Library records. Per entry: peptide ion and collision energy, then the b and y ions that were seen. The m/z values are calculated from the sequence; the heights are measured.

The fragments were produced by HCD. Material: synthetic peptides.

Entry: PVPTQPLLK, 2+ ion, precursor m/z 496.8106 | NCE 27
147.1128, 1 y1 | 197.1284, 30 b2 | 398.7500, 60 y7²⁺ | 448.2842, 2 y8²⁺ | 470.3337, 8 y4 |
598.3923, 2 y5 | 699.4399, 4 y6 | 796.4927, 100 y7 | 895.5612, 2 y8

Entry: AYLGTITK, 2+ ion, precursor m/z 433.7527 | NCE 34
147.1128, 27 y1 | 235.1077, 37 b2 | 248.1605, 61 y2 | 361.2445, 17 y3 | 462.2922, 11 y4 |
519.3137, 75 y5 | 632.3978, 100 y6 | 795.4611, 10 y7

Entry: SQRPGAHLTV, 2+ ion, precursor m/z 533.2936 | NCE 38
110.0706, 63 immonium H | 118.0863, 3 y1 | 216.0979, 6 b2 | 219.1339, 19 y2 | 299.1588, 2 b6²⁺ |
367.6883, 98 b7²⁺ | 372.1990, 19 b3 | 424.2303, 15 b8²⁺ | 474.7541, 10 b9²⁺ | 526.2732, 4 b5 |
597.3104, 100 b6 | 694.3882, 2 y7 | 734.3693, 84 b7 | 847.4533, 5 b8 | 850.4894, 2 y8

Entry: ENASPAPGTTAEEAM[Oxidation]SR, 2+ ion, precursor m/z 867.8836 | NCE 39
175.1190, 27 y1 | 244.0928, 100 b2 | 262.1510, 27 y2 | 315.1299, 58 b3 | 402.1619, 12 b4 |
409.1864, 6 y3 | 480.2235, 24 y4 | 499.2147, 6 b5 | 570.2518, 6 b6 | 583.2614, 45 y11²⁺ |
609.2661, 21 y5 | 738.3087, 30 y6 | 746.3408, 9 y15²⁺ | 803.3623, 9 y16²⁺ | 809.3458, 33 y7 |
910.3935, 27 y8 | 1011.4412, 15 y9 | 1068.4626, 33 y10 | 1165.5154, 61 y11 | 1236.5525, 9 y12 |
1333.6052, 21 y13

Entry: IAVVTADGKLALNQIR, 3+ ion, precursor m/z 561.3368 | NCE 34
175.1190, 12 y1 | 185.1284, 93 b2 | 284.1969, 31 b3 | 288.2030, 5 y2 | 383.2653, 2 b4 |
416.2616, 6 y3 | 478.3060, 6 y8²⁺ | 506.8167, 23 y9²⁺ | 530.3045, 26 y4 | 564.3302, 19 y10²⁺ |
599.8488, 29 y11²⁺ | 643.3886, 36 y5 | 650.3726, 100 y12²⁺ | 699.9068, 73 y13²⁺ | 714.4257, 79 y6 |
749.4410, 46 y14²⁺ | 784.9596, 35 y15²⁺ | 827.5098, 79 y7 | 855.4935, 3 b9 | 955.6047, 10 y8 |
1012.6262, 25 y9 | 1127.6531, 20 y10 | 1198.6902, 13 y11 | 1299.7379, 15 y12 | 1398.8064, 2 y13

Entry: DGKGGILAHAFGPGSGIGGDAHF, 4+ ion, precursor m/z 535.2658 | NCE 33
166.0863, 8 y1 | 173.0557, 1 b2 | 273.6190, 5 y5²⁺ | 301.1506, 3 b3 | 302.1297, 5 y6²⁺ |
303.1452, 36 y2 | 358.1721, 3 b4 | 358.6718, 5 y7²⁺ | 374.1823, 18 y3 | 415.1936, 2 b5 |
425.2325, 11 b9²⁺ | 455.9019, 1 b15³⁺ | 460.7511, 10 b10²⁺ | 474.9090, 1 b16³⁺ | 489.2092, 7 y4 |
528.2776, 5 b6 | 534.2853, 8 b11²⁺ | 546.2307, 15 y5 | 562.7960, 53 b12²⁺ | 603.2521, 100 y6 |
611.3224, 2 b13²⁺ | 639.8331, 15 b14²⁺ | 641.3617, 3 b7 | 683.3491, 5 b15²⁺ | 711.8599, 30 b16²⁺ |
716.3362, 4 y7 | 773.3577, 3 y8 | 849.4577, 2 b9 | 920.4948, 2 b10 | 1067.5632, 3 b11 |
1124.5847, 3 b12

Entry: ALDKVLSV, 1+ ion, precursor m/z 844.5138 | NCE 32
185.1284, 9 b2 | 205.1183, 2 y2 | 300.1554, 13 b3 | 428.2504, 32 b4 | 527.3188, 100 b5 |
545.3657, 5 y5 | 640.4028, 43 b6 | 660.3926, 3 y6 | 727.4349, 11 b7

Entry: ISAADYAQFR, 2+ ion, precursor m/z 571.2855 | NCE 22
175.1190, 6 y1 | 201.1234, 53 b2 | 272.1605, 16 b3 | 322.1874, 12 y2 | 343.1976, 22 b4 |
450.2459, 16 y3 | 458.2245, 19 b5 | 471.2274, 28 y8²⁺ | 514.7434, 19 y9²⁺ | 521.2831, 34 y4 |
621.2878, 9 b6 | 684.3464, 38 y5 | 692.3250, 3 b7 | 799.3734, 72 y6 | 820.3835, 3 b8 |
870.4105, 56 y7 | 941.4476, 100 y8 | 1028.4796, 59 y9